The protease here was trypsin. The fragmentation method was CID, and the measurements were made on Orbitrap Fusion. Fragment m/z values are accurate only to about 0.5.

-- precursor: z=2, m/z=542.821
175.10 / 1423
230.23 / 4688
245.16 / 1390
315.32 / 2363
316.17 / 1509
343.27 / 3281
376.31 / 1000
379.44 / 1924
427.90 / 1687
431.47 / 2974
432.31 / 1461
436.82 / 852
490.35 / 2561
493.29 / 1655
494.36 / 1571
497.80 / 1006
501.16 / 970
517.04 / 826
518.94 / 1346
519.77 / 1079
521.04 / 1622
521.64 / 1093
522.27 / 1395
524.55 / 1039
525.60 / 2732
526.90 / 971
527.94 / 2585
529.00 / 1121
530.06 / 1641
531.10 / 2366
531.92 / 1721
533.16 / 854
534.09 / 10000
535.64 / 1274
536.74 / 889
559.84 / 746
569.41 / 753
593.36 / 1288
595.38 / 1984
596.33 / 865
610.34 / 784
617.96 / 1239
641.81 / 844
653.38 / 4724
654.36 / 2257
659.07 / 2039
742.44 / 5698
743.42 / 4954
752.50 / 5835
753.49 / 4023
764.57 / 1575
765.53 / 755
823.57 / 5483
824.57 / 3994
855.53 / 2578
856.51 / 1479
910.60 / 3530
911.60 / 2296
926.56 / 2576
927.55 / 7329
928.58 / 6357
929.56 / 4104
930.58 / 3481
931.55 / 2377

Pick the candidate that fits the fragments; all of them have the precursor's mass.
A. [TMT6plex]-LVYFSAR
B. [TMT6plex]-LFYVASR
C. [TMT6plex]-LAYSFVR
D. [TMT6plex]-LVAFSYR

Option B. Totals of matched b and y ions: 5 for A, 10 for B, 4 for C and 4 for D.

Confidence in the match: very strong
Peak identities: y1 (175.10) | y2-NH3 (245.16) | a1 (315.32) | b1 (343.27) | y4 (432.31) | b2 (490.35) | parent-H2O^2 (534.09) | y5 (595.38) | y5 13C (596.33) | b3 (653.38) | b3 13C (654.36) | y6 (742.44) | b4 (752.50) | b5 (823.57) | b6 (910.60) | b6 13C (911.60)